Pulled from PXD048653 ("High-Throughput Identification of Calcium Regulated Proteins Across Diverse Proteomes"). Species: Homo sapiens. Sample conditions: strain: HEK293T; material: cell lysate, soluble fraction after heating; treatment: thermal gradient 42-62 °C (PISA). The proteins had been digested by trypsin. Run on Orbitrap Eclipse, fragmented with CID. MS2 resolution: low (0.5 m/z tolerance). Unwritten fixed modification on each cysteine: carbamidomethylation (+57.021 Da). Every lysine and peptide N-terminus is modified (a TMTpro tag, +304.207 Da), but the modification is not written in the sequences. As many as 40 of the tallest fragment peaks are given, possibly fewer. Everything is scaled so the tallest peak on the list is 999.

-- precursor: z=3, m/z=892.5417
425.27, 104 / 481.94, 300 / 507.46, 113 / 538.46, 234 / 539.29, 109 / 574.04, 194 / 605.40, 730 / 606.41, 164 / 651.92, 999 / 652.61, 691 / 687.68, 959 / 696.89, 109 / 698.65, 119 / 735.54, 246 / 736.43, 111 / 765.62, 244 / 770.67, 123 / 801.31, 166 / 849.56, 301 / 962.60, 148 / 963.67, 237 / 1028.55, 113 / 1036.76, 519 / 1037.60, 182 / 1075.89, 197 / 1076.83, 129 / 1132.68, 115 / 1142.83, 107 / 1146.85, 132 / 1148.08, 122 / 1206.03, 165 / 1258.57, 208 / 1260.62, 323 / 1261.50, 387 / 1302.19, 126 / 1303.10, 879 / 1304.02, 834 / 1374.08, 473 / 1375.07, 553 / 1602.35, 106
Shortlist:
1. MALDNLLANLPPAKPGK - near certain, 99%
Modifications: only the fixed ones | Chemical formula: C103[13C]21H210N24[15N]6O31S | Monoisotopic mass: 2674.6026 Da | Mass error: +0.3 ppm | Matched intensity: 66% | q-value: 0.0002 | Protein match: GTPase-activating protein and VPS9 domain-containing protein 1 (GAPVD1, Q14C86) | Position in protein: 435-451 | Protein's organism: Homo sapiens | Stretches of unproven order: M1-A2, P12-K14, P15-K17
Fragment annotation: {"651.92": "y7²⁺", "687.68": "b10²⁺", "1303.10": "y7", "1304.02": "y7 isotope", "605.40": "y3", "1374.08": "b10", "1260.62": "b9", "849.56": "b5", "481.94": "b6²⁺", "735.54": "b4", "765.62": "y9²⁺", "538.46": "b7²⁺", "1075.89": "b7 or b15-H2O²⁺", "574.04": "b8²⁺", "801.31": "y10²⁺", "1206.03": "y6", "606.41": "y3 isotope", "962.60": "b6", "1146.85": "b8", "507.46": "b2", "1028.55": "y14²⁺", "736.43": "b4 isotope"}